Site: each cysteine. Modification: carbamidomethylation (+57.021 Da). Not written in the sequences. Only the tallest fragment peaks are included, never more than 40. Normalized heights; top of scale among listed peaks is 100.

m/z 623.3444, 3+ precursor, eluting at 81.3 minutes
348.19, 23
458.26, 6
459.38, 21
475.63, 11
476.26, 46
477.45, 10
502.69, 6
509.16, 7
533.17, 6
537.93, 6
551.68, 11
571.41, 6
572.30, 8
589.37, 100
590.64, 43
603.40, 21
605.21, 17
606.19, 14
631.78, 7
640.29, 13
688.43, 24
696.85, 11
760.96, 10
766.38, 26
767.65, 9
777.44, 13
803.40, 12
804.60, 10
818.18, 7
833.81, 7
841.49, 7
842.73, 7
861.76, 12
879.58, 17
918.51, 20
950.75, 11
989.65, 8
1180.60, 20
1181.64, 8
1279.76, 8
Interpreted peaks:
348.19,y3
476.26,y4
589.37,y5
688.43,y6
803.40,y7
918.51,y8
989.65,y9
551.68,y10(2+)
603.40,b5
766.38,b6
879.58,b7
475.63,b8(2+)
533.17,b9(2+)
1180.60,b10
590.64,b10(2+)
1279.76,b11
640.29,b11(2+)
696.85,b12(2+)
760.96,b13(2+)
818.18,b14(2+)
458.26,y4-H2O
571.41,y5-H2O
572.30,y5-NH3
861.76,b15(2+) or y15-H2O(2+)
477.45,y4 13C
1181.64,b10 13C
Likeliest peptide: KLTFLYLAN(deam)DVIQNSK
Probability correct: 0.98
Alternatives: n/a
Chemical formula: C86H138N20O26
Mass error: +1.2 ppm
Intensity explained: 77%
Bonds covered: 10 of 15
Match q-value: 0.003
Precursor neutral mass: 1867.011 Da
Stretches of unproven order: K1-L5, S15-K16

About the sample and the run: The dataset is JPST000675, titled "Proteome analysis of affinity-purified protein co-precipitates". The sample comes from Homo sapiens. Conditions of this sample: strain: HEK293T; material: nucleosome/chromatin fraction; extract: affinity purification. Peptides were produced with trypsin as the protease. Fragments were measured at unit resolution, so match them within 0.5 m/z.